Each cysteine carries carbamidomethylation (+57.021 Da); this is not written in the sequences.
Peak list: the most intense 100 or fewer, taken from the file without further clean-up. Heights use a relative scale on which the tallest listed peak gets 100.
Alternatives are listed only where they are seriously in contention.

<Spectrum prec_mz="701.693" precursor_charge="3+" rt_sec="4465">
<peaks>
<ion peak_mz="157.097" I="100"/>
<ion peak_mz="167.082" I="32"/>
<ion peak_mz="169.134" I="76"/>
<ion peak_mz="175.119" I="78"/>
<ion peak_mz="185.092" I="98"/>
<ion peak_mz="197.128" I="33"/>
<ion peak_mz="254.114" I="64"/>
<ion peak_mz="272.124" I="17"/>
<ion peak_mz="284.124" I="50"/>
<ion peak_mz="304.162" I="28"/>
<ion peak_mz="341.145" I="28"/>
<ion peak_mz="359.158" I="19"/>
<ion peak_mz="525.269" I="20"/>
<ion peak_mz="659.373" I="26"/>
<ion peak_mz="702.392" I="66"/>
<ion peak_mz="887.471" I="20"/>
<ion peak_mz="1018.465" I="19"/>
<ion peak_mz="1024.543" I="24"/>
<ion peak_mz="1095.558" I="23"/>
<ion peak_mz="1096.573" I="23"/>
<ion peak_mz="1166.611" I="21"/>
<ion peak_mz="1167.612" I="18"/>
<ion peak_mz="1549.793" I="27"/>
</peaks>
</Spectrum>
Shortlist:
1) PSSSPVPDAVAAHLDHFLSR - 90%
Modified residues: none
Elemental formula: C93H143N27O29
Share of listed intensity explained: 82%
Termini: one end was not made by the enzyme
Residues whose order the peaks leave open: P1-S2, P5-V10, L14-D15, H16-S19
What each peak is:
175.12  y1
659.37  y5
887.47  y7
1024.54  y8
1095.56  y9
1166.61  y10
185.09  b2
272.12  b3
359.16  b4
167.08  b2-H2O
254.11  b3-H2O
341.15  b4-H2O
157.10  a2
169.13  int(PV-CO)
197.13  int(PV)
284.12  int(PDA)
525.27  int(PDAVAA)
1167.61  y10 isotope

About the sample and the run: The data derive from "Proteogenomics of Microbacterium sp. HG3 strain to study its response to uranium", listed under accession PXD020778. Species sampled: Microbacterium sp. Proteins were separated by SDS-PAGE, gel bands were excised and digested with trypsin, and peptides were analysed by nanoLC-MS/MS with a 180-min gradient on a Q Exactive HF. Sample conditions: strain: HG3. The proteins had been digested by trypsin. The measurements were made on Q Exactive HF.